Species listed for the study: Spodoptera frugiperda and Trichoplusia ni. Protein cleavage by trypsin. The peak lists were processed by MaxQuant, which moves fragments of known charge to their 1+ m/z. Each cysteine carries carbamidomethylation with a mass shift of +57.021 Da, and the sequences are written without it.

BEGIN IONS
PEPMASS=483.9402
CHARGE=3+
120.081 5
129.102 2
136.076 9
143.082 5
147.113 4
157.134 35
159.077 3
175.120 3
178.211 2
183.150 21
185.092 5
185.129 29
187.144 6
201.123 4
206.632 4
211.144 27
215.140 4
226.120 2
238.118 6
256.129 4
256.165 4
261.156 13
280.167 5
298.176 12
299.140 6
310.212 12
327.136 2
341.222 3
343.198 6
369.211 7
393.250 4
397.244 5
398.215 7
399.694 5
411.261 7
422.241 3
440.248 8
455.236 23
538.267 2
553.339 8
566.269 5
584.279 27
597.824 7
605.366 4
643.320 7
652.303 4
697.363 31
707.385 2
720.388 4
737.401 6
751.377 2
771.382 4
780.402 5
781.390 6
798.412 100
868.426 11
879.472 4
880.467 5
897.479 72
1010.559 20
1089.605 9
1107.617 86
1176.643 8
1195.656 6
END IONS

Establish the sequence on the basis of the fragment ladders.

With m/z 483.9402 and charge 3+, the precursor has a neutral mass of 1448.799 Da.

y series, C-terminal residue first, counted from water plus a proton (19.018):
y1 147.113: +128.095 = K
y2 261.156: +114.043 = N
y3 398.215: +137.059 = H
y4 455.236: +57.021 = G
y5 584.279: +129.043 = E
y6 697.363: +113.084 = L/I
y7 798.412: +101.049 = T
y8 897.479: +99.067 = V
y9 1010.559: +113.080 = L/I
y10 1107.617: +97.058 = P
From the last y ion to the whole peptide (MH+): 342.19 = maybe R + W; order not shown

b series read N-terminus first; origin at a proton (1.007):
b2 185.129: +184.122 = maybe A + L/I; order not shown
b3 256.165: +71.036 = A
b4 343.198: +87.033 = S
b5 440.248: +97.050 = P
b6 553.339: +113.091 = L/I

Result: (184.122 Da)ASPLVTLEGHNK, incomplete where a mass is shown. L = Leu or Ile.

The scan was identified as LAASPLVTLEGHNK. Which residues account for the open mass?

LA accounts for the 184.122 gap (calc. 184.121).
Total: 1448.799 Da calculated, 1448.799 Da from the precursor.

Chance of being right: 0.99
Annotation: 129.102 (y1-18), 143.082 (internal AA), 147.113 (y1), 157.134 (a2), 159.077 (internal AS), 183.150 (internal PL-28), 185.092 (internal SP), 185.129 (b2), 187.144 (internal TL-28), 201.123 (internal VT), 211.144 (internal PL), 215.140 (internal TL), 238.118 (internal ASP-18), 256.129 (internal ASP), 256.165 (b3), 261.156 (y2), 280.167 (internal SPL-18), 298.176 (internal SPL), 310.212 (internal PLV), 343.198 (b4), 369.211 (internal ASPL), 397.244 (internal SPLV), 398.215 (y3), 411.261 (internal PLVT), 422.241 (b5-18), 440.248 (b5), 455.236 (y4), 553.339 (b6), 566.269 (y5-18), 584.279 (y5), 597.824 (y11^2), 697.363 (y6), 780.402 (y7-18), 781.390 (y7-17), 798.412 (y7), 879.472 (y8-18), 897.479 (y8), 1010.559 (y9), 1089.605 (y10-18), 1107.617 (y10), 1176.643 (y11-18)